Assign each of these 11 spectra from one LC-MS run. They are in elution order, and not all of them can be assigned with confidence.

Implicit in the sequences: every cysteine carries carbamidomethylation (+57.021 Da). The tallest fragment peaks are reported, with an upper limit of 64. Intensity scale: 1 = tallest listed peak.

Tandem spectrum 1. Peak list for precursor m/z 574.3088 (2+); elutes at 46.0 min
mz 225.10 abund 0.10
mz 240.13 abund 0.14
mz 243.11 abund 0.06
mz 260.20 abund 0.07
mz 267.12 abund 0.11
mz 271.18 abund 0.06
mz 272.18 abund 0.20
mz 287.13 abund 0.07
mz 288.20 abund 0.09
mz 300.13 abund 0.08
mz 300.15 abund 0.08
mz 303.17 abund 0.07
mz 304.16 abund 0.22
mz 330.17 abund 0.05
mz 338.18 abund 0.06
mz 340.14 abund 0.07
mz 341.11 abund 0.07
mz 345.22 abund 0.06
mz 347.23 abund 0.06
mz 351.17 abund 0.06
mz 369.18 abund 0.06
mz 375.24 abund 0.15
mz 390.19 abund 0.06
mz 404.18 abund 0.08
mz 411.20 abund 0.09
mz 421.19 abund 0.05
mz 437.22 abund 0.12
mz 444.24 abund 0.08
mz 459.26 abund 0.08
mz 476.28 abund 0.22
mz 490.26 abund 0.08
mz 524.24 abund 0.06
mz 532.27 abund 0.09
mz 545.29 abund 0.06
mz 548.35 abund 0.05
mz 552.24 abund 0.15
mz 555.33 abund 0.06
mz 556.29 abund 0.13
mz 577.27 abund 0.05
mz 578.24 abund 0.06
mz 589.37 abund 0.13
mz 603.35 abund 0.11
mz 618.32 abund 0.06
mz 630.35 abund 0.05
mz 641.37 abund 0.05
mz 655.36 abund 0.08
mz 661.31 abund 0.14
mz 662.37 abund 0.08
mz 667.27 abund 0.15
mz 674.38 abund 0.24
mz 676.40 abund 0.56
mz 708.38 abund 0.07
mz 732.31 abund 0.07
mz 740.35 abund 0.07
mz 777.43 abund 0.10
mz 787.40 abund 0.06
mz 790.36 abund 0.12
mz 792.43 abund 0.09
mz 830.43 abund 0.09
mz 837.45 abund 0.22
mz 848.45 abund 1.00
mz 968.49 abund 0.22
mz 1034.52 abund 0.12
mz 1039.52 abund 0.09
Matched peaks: 288.20 (y2 +LR) | 476.28 (y4 +ST) | 589.37 (y5 +I) | 676.40 (y6 +S) | 848.45 (y8 +GD) | 1034.52 (y9 +W) | 271.18 (y2-NH3) | 459.26 (y4-NH3) | 830.43 (y8-H2O) | 272.18 (a2)
Likeliest peptide: LWGDSISTLR
Estimated confidence: 99%
Calculated mass: 1146.6033 Da | Share of listed intensity explained: 34% | Bond coverage: 6 of 9 | Measured neutral mass: 1146.603 Da | Residues the ladder does not order: G3-D4, S7-T8, L9-R10

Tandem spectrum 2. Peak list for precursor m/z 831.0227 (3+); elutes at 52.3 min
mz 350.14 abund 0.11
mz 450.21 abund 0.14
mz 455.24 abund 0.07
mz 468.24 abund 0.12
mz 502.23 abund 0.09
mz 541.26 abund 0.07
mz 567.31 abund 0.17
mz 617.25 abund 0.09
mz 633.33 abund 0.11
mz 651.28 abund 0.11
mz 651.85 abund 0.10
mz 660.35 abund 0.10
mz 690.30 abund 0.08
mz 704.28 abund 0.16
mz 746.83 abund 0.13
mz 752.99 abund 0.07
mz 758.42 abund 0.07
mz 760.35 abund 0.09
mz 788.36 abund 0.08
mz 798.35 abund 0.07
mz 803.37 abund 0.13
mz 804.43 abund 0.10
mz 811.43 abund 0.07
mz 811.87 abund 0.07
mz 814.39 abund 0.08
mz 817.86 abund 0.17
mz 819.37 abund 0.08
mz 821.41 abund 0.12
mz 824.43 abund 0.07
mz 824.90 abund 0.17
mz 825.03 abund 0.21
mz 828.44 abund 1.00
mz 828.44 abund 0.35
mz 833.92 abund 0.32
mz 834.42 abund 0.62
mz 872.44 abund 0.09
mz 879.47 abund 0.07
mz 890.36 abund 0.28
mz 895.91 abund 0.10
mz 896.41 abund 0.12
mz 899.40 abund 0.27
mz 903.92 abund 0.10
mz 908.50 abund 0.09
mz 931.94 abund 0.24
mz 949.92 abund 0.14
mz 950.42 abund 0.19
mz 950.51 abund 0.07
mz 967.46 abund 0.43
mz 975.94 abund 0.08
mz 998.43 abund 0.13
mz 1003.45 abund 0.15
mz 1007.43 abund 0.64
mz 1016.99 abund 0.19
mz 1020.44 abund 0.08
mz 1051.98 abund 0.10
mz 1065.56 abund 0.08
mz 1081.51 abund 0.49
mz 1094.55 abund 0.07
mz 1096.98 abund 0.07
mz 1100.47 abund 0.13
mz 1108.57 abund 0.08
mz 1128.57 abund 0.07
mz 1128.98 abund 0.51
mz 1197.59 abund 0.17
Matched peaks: 758.42 (y6) | 760.35 (y12++) | 817.86 (y13++ +D) | 899.40 (y14++ +Y) | 949.92 (y15++ +T) | 1007.43 (y16++ +D) | 1100.47 (y17++ +W) | 1128.98 (y18++ +G) | 752.99 (y18+++) | 998.43 (y16-H2O++) | 1096.98 (y18-CH4SO++) | 825.03 (parent-H2O+++) | 350.14 (internal DSF) | 950.42 (y15++ iso1)
Likeliest peptide: SFGWDTYDSFM[Oxidation]QHDVQELNR
Estimated confidence: 90%
Calculated mass: 2490.0546 Da | Share of listed intensity explained: 26% | Bond coverage: 8 of 19 | Measured neutral mass: 2490.046 Da | Residues the ladder does not order: S1-F2, S9-D14, V15-R20

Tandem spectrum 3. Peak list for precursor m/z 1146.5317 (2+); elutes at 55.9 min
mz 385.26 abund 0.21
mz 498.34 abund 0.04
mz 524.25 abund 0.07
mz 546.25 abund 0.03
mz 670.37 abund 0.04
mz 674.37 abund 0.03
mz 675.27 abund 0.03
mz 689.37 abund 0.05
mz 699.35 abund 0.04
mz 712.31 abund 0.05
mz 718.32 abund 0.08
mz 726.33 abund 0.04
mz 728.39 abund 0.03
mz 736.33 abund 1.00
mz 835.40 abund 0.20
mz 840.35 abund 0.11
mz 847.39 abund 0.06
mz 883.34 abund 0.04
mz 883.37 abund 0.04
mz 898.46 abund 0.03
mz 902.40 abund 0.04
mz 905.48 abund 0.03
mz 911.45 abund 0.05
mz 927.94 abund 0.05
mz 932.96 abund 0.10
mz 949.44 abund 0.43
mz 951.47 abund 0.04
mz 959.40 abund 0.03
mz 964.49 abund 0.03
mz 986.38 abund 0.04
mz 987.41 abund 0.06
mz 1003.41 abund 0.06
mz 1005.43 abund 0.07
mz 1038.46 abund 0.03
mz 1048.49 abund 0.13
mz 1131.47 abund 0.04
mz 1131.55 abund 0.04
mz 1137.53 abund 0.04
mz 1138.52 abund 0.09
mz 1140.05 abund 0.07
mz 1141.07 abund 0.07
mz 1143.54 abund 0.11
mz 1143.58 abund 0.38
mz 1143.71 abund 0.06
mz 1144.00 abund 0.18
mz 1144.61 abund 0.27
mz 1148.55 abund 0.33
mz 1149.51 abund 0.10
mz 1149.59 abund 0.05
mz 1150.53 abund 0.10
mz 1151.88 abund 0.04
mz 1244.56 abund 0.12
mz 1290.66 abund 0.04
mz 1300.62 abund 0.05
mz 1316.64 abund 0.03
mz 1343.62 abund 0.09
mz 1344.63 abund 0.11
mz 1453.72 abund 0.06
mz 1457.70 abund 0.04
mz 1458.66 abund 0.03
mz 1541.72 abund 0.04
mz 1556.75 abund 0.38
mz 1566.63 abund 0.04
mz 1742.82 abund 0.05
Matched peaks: 524.25 (y4) | 736.33 (y6 +PD) | 835.40 (y7 +V) | 949.44 (y8 +N) | 1048.49 (y9 +V) | 840.35 (b8) | 1003.41 (b9 +Y) | 1131.47 (b10 +Q) | 1244.56 (b11 +L) | 1343.62 (b12 +V) | 1556.75 (b14 +NV) | 718.32 (y6-H2O) | 1143.58 (y10-H2O) | 986.38 (b9-NH3) | 1137.53 (parent-H2O++) | 1344.63 (b12 iso1)
Likeliest peptide: ANAGFSYEYQLVNVPDYEGR
Estimated confidence: 90%
Calculated mass: 2291.0495 Da | Share of listed intensity explained: 51% | Bond coverage: 8 of 19 | Measured neutral mass: 2291.049 Da | Residues the ladder does not order: A1-E8, P15-D16, Y17-R20

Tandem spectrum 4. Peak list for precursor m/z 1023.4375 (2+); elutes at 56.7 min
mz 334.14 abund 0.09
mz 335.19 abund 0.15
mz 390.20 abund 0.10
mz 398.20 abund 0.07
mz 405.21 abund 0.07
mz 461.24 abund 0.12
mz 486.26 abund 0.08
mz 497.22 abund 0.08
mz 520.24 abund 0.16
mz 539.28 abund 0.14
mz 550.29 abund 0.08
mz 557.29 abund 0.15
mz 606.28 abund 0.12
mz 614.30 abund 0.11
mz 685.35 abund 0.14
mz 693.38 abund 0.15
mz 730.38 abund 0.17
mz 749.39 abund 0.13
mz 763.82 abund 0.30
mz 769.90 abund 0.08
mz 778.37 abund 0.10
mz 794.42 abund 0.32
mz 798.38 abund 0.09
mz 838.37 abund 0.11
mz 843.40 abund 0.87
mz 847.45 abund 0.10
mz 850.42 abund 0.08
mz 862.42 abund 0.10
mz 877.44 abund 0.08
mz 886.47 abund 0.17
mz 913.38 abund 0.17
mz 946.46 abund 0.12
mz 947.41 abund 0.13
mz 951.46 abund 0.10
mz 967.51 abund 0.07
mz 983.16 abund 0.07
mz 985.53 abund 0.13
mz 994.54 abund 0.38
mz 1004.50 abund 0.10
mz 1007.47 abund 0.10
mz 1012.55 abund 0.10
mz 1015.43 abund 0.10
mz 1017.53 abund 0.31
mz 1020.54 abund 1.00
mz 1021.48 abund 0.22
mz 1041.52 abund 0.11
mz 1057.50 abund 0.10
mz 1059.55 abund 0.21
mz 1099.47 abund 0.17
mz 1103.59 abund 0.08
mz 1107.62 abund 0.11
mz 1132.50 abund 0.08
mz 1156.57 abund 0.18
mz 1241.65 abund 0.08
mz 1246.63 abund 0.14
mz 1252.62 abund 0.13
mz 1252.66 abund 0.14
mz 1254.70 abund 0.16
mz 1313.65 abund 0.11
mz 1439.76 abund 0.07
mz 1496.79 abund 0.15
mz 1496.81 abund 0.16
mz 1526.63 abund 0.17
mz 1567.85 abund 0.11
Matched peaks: 606.28 (y6) | 913.38 (y8 +FC) | 1099.47 (y9 +W) | 1526.63 (y13) | 763.82 (y13++) | 405.21 (b4) | 520.24 (b5 +D) | 947.41 (b9)
Likeliest peptide: SVAFDPSNEWFCTGSADR
Estimated confidence: 90%
Calculated mass: 2044.8585 Da | Share of listed intensity explained: 13% | Bond coverage: 5 of 17 | Measured neutral mass: 2044.860 Da | Residues the ladder does not order: S1-F4, P6-E9, F11-C12, T13-R18

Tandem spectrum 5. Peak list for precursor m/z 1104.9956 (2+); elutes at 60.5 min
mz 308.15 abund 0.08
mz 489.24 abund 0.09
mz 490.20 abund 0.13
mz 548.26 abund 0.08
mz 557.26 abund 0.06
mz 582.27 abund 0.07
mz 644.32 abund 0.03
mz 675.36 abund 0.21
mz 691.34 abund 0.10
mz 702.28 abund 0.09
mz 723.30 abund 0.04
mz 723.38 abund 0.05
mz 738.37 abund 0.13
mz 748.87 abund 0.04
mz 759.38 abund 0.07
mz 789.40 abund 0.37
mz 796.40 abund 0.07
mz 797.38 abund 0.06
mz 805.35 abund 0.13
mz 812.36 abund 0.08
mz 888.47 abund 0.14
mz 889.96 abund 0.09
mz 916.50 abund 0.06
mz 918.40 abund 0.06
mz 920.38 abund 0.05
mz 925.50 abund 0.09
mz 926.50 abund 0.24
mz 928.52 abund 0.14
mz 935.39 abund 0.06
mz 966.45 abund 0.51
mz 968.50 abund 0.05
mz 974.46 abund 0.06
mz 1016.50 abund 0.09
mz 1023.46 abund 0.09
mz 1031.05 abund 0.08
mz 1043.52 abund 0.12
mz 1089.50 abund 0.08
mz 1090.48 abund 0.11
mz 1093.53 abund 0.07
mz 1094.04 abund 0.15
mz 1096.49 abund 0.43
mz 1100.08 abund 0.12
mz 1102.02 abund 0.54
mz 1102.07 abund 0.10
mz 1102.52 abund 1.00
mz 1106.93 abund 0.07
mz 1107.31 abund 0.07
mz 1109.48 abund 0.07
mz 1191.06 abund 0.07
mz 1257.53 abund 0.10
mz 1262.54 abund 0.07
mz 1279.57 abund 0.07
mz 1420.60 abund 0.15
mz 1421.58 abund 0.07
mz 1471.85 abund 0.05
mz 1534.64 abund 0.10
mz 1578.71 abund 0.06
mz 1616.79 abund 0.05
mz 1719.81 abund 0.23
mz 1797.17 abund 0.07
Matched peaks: 675.36 (y6) | 789.40 (y7 +N) | 888.47 (y8 +V) | 1719.81 (y15) | 1023.46 (y18++ +DPN) | 490.20 (b4) | 805.35 (b7 +PFA) | 1420.60 (b12) | 1534.64 (b13 +N) | 1096.49 (parent-NH3++)
Likeliest peptide: YDPNPFAEEEEVNPFANAR
Estimated confidence: 90%
Calculated mass: 2207.9760 Da | Share of listed intensity explained: 25% | Bond coverage: 6 of 18 | Measured neutral mass: 2207.977 Da | Residues the ladder does not order: D2-N4, P5-A7, P14-R19

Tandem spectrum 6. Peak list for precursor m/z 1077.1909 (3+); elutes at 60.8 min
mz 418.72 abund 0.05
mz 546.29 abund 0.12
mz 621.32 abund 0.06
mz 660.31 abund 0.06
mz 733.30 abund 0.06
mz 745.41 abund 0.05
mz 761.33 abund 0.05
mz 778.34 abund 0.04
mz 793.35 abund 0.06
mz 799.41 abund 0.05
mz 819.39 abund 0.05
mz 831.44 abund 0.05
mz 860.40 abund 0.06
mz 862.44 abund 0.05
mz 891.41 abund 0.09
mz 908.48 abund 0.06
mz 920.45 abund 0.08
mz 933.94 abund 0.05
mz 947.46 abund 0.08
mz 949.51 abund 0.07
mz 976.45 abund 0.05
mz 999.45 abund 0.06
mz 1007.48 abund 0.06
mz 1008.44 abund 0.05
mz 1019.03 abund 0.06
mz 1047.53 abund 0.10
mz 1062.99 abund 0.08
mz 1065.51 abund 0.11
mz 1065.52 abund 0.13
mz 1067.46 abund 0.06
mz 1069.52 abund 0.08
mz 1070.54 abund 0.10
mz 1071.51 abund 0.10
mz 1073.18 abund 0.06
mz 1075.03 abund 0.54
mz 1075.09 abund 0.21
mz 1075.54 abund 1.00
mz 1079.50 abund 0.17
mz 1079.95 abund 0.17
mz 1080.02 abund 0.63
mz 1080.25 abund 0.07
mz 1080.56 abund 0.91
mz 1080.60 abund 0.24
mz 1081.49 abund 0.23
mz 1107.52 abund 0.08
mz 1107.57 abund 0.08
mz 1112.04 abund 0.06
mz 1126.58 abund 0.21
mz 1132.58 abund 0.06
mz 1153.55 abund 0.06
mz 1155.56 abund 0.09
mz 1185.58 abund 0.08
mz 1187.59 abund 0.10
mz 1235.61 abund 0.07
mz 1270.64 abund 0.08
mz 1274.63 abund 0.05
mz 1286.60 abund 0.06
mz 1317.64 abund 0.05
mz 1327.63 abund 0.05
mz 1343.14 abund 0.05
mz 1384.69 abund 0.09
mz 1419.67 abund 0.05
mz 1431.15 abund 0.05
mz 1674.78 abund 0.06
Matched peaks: 546.29 (y5) | 819.39 (y7 +CL) | 920.45 (y8 +T) | 1007.48 (y9 +S) | 1185.58 (y21++) | 1270.64 (y23++ +AV) | 1384.69 (y25++ +LD) | 761.33 (b8) | 860.40 (b9 +V) | 1112.04 (b21++) | 1155.56 (b22++ +S) | 1071.51 (parent-NH3+++)
Likeliest peptide: GSETSLDAVGVLNSPDKLEYFSTCLPNSTK
Estimated confidence: 90%
Calculated mass: 3228.5496 Da | Share of listed intensity explained: 12% | Bond coverage: 8 of 29 | Measured neutral mass: 3228.551 Da | Residues the ladder does not order: G1-S5, L6-D7, G10-F21, C24-L25, P26-K30

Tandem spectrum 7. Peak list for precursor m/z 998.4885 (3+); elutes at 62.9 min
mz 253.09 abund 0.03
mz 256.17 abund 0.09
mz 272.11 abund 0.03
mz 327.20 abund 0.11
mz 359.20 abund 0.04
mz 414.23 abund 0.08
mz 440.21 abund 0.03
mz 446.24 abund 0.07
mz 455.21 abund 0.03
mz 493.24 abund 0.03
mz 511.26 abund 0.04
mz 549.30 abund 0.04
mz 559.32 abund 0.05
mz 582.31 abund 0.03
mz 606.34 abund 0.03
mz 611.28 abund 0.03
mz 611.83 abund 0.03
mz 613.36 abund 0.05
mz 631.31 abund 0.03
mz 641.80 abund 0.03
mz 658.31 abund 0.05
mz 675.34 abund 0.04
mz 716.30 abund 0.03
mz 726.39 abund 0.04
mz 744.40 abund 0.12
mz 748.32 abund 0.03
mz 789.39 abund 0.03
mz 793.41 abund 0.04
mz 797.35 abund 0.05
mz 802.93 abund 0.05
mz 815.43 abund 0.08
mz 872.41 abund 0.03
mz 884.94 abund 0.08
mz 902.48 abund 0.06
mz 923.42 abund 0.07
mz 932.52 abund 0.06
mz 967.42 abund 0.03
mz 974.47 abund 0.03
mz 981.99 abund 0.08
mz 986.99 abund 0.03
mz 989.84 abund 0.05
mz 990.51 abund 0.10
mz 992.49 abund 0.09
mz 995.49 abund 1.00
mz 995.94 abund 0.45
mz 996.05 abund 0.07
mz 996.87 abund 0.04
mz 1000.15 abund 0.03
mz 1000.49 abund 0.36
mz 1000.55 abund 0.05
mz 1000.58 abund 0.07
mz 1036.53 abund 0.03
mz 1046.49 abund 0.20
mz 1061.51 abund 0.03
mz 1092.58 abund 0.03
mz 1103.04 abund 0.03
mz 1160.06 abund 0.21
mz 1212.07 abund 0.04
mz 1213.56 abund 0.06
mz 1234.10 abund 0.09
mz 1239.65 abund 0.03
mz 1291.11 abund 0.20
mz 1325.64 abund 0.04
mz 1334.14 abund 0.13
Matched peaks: 611.28 (y5) | 923.42 (y8 +PSQ) | 1046.49 (y18++) | 1103.04 (y19++ +L) | 1160.06 (y20++ +N) | 1334.14 (y23++ +SNF) | 256.17 (b3 +LAA) | 327.20 (b4 +A) | 414.23 (b5 +S) | 675.34 (b7 +NF) | 789.39 (b8 +N) | 902.48 (b9 +L) | 1325.64 (y23-NH3++) | 511.26 (b6-NH3) | 658.31 (b7-NH3) | 1234.10 (b23-NH3++) | 992.49 (parent-H2O+++)
Likeliest peptide: LAAASNFNLPVVLMDDYHVPSQTYGDR
Estimated confidence: 90%
Calculated mass: 2992.4389 Da | Share of listed intensity explained: 26% | Bond coverage: 8 of 26 | Measured neutral mass: 2992.444 Da | Residues the ladder does not order: L1-A3, N6-F7, P10-V19, P20-Q22, T23-R27

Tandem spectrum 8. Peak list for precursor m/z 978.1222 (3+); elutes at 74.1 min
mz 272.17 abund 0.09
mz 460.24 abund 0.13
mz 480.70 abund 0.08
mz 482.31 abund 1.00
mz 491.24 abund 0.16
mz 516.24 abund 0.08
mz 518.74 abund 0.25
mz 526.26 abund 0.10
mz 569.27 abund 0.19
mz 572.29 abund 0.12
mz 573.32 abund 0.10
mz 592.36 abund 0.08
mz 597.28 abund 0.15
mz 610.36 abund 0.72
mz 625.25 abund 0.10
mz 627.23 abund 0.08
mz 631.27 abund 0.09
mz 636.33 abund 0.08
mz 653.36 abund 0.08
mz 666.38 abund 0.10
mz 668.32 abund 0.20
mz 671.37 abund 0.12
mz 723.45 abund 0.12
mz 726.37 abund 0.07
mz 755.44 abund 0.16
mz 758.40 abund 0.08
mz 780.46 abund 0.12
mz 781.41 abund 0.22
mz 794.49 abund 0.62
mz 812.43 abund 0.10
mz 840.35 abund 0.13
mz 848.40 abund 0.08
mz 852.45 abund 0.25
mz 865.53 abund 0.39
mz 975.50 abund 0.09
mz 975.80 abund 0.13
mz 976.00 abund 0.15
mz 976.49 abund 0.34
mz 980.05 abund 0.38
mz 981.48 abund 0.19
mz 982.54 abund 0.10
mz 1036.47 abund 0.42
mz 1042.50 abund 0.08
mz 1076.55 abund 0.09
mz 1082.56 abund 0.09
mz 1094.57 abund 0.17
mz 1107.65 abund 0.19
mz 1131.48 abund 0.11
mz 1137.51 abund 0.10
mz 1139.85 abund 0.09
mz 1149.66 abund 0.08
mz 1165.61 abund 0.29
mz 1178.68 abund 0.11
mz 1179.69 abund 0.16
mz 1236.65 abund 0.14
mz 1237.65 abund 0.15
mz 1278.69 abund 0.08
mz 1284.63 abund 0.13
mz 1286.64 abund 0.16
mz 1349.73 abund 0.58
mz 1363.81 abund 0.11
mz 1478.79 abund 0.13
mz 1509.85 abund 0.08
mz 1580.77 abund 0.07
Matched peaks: 625.25 (y5) | 840.35 (y7 +SQ) | 1036.47 (y9 +PV) | 518.74 (y9++) | 1137.51 (y10 +T) | 569.27 (y10++) | 1131.48 (y20++) | 572.29 (b6) | 671.37 (b7 +V) | 758.40 (b8 +S) | 976.49 (b10 +AF) | 653.36 (b7-H2O)
Likeliest peptide: VSNSALVSAFMTELETDTPVSQGDYDR
Estimated confidence: 90%
Calculated mass: 2931.3444 Da | Share of listed intensity explained: 18% | Bond coverage: 8 of 26 | Measured neutral mass: 2931.345 Da | Residues the ladder does not order: V1-L6, A9-F10, M11-D17, P19-V20, S21-Q22, G23-R27

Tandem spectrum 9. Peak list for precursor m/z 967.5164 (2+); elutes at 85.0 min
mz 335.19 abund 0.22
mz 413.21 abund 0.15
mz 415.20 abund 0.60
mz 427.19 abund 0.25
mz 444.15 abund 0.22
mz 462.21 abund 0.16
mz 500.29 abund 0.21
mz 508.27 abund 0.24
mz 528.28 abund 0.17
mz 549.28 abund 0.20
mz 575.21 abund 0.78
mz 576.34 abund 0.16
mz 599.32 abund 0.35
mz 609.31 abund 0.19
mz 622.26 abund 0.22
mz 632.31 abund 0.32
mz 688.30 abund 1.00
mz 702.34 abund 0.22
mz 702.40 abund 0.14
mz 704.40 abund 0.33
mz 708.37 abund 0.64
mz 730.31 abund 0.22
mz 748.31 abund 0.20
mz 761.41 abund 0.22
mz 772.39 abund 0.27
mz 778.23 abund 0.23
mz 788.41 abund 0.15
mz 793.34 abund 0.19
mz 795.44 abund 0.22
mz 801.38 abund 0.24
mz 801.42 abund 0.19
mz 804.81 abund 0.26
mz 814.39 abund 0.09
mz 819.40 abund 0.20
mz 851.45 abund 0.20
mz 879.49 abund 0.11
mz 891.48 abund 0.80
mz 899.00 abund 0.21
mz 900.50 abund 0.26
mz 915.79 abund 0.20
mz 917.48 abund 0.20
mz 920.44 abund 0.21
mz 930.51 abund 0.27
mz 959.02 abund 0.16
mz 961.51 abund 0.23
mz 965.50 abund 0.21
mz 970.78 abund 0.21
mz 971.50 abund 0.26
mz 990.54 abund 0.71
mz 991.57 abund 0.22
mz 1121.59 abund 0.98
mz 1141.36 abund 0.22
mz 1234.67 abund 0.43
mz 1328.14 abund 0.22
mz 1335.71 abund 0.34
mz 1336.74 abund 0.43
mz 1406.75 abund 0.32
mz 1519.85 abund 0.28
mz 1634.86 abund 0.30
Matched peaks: 891.48 (y9) | 990.54 (y10 +V) | 1121.59 (y11 +M) | 1234.67 (y12 +L) | 1335.71 (y13 +T) | 1406.75 (y14 +A) | 1519.85 (y15 +L) | 1634.86 (y16 +D) | 415.20 (b3 +WLD) | 528.28 (b4 +L) | 599.32 (b5 +A) | 795.44 (b7-H2O) | 500.29 (a4)
Likeliest peptide: WLDLATLMVTSADLVSAK
Estimated confidence: 90%
Calculated mass: 1933.0231 Da | Share of listed intensity explained: 33% | Bond coverage: 8 of 17 | Measured neutral mass: 1933.018 Da | Residues the ladder does not order: W1-L2, T10-K18

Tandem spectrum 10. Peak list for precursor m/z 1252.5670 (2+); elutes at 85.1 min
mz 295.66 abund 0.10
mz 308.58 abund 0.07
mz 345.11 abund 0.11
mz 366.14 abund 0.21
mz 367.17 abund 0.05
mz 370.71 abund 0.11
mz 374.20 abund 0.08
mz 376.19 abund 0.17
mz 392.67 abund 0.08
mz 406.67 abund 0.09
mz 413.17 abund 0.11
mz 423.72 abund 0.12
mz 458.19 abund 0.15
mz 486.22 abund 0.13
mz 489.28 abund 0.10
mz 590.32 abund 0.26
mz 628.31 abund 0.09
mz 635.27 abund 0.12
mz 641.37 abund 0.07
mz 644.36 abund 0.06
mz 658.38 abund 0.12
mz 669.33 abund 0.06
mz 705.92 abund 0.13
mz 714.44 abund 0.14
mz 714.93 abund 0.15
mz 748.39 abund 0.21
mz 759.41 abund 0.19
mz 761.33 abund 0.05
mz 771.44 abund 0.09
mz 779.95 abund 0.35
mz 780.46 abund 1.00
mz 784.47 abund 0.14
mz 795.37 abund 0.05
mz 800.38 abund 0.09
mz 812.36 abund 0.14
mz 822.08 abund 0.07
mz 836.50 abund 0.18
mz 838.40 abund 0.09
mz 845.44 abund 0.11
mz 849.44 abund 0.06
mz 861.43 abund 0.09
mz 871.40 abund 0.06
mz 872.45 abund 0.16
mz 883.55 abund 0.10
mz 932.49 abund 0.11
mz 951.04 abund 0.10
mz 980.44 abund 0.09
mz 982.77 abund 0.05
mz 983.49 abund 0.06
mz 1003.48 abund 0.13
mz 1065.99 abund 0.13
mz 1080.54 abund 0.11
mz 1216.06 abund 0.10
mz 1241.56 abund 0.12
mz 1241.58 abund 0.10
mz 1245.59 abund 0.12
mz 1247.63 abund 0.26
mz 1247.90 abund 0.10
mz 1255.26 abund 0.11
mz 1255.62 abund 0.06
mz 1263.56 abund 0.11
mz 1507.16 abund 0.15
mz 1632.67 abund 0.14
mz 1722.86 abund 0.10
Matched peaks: 644.36 (y6) | 872.45 (y8 +PM) | 1263.56 (y11 +DEM[Oxidation]) | 486.22 (b4) | 1241.56 (b10) | 1632.67 (b13 +DEM[Oxidation])
Likeliest peptide: DIEQYYSTQIDEM[Oxidation]PMNVADLI
Estimated confidence: 90%
Calculated mass: 2503.1135 Da | Share of listed intensity explained: 9% | Bond coverage: 4 of 20 | Measured neutral mass: 2503.119 Da | Residues the ladder does not order: D1-Q4, Y5-I10, D11-M13, P14-M15, N16-I21

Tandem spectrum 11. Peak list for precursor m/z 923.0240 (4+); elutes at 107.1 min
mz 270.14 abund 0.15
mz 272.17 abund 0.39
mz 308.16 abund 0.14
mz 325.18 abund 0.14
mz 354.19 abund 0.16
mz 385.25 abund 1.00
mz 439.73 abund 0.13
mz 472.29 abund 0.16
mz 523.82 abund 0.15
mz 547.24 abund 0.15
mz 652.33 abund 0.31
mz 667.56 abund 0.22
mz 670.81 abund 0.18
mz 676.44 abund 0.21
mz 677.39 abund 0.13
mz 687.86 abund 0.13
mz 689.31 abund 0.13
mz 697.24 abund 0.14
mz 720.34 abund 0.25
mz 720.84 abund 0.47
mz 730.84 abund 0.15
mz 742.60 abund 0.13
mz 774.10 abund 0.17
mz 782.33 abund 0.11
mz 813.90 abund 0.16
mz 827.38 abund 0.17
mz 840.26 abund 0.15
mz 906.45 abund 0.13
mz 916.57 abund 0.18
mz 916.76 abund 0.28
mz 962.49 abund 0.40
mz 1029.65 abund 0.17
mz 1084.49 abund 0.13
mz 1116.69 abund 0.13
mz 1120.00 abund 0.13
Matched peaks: 272.17 (y2 +PR) | 385.25 (y3 +I) | 472.29 (y4 +S) | 916.57 (y8) | 1029.65 (y9 +I) | 813.90 (b15++) | 962.49 (b18++ +AIL) | 670.81 (b12-NH3++) | 720.84 (b13-H2O++) | 270.14 (internal TPA)
Likeliest peptide: YSIVADHQSQEVTPAAILPLVIGVSAIALFLSIPR
Estimated confidence: 60%
Measured neutral mass: 3688.067 Da

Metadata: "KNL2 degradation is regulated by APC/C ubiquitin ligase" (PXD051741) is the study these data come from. Organism of origin: Arabidopsis thaliana. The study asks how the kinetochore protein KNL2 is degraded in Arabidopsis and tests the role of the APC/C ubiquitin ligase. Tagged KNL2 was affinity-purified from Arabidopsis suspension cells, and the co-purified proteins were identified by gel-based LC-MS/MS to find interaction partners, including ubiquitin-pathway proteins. Conditions of this sample: extract: IgG bead affinity purification, in-gel tryptic digest. Cleavage enzyme: trypsin. Instrument for these spectra: maXis.